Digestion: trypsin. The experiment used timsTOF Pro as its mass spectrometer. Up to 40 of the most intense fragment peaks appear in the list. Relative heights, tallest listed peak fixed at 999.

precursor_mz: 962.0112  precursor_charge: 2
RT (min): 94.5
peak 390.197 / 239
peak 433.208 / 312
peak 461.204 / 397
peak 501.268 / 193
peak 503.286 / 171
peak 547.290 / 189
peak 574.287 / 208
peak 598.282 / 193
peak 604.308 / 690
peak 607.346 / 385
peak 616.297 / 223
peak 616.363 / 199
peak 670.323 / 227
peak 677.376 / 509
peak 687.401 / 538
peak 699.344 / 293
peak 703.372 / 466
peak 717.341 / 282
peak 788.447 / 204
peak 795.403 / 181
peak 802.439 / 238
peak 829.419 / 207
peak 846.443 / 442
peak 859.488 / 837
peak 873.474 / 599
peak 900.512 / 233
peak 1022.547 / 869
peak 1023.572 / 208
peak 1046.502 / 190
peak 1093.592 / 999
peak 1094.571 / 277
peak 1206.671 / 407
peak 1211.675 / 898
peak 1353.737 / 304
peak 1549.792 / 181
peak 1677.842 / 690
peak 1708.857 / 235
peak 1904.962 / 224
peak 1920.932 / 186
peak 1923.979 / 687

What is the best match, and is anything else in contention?
TISAQDTLAYATALLNEK, high

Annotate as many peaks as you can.
390.197 [y3] | 503.286 [y4] | 616.363 [y5] | 687.401 [y6] | 788.447 [y7] | 859.488 [y8] | 1022.547 [y9] | 1093.592 [y10] | 547.290 [y10^2] | 1206.671 [y11] | 1708.857 [y16] | 501.268 [b5] | 616.297 [b6] | 717.341 [b7] | 703.372 [y13-17^2] | 846.443 [y16-17^2] | 598.282 [b6-18] | 1046.502 [b10-18]

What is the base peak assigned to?
The ion y10 gives the peak at m/z 1093.592; it corresponds to the last 10 residues (AYATALLNEK), charge 1+.

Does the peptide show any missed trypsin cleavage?
Missed sites: 0.

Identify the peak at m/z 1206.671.
The signal at m/z 1206.671 corresponds to y11, namely the last 11 residues (LAYATALLNEK), charge 1+.